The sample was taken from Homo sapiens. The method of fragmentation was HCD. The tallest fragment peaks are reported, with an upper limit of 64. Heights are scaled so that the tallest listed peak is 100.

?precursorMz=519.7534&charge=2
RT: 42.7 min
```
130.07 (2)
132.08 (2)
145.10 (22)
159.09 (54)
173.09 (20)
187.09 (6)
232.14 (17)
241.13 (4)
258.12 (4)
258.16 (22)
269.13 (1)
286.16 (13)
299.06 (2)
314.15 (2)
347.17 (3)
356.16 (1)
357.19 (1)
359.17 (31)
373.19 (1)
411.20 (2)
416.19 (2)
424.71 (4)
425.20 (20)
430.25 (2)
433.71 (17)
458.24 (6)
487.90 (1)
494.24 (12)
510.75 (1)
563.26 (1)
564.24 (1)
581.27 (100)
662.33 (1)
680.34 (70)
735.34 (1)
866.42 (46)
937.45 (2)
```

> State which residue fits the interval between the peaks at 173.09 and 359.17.
Delta = 186.08; match: tryptophan (W) (residue mass 186.08).

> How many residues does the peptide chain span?
The peptide is 9 residues long.

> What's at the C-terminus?
R (arginine).

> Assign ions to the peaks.
y2 +GR at 232.14, y3 +D at 347.17, y4 +F at 494.24, y5 +S at 581.27, y6 +V at 680.34, y7 +W at 866.42, y7++ at 433.71, y8 +A at 937.45, b2 +TA at 173.09, b3 +W at 359.17, b4 +V at 458.24, y5-H2O at 563.26, y5-NH3 at 564.24, y6-H2O at 662.33, y7-H2O++ at 424.71, y7-NH3++ at 425.20, a2 at 145.10, a4 at 430.25, precursor-H2O++ at 510.75, internal AW at 258.12, internal WV-CO at 258.16, internal WV at 286.16, internal AWV at 357.19, internal WVS at 373.19, imm. W at 159.09

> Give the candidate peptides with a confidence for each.
TAWVSFDGR (prob. 99%)

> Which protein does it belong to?
NAD kinase (NADK, O95544), residues 377 to 385.

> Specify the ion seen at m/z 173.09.
Assignment for m/z 173.09: b2, i.e. the first 2 residues (TA), charge 1+.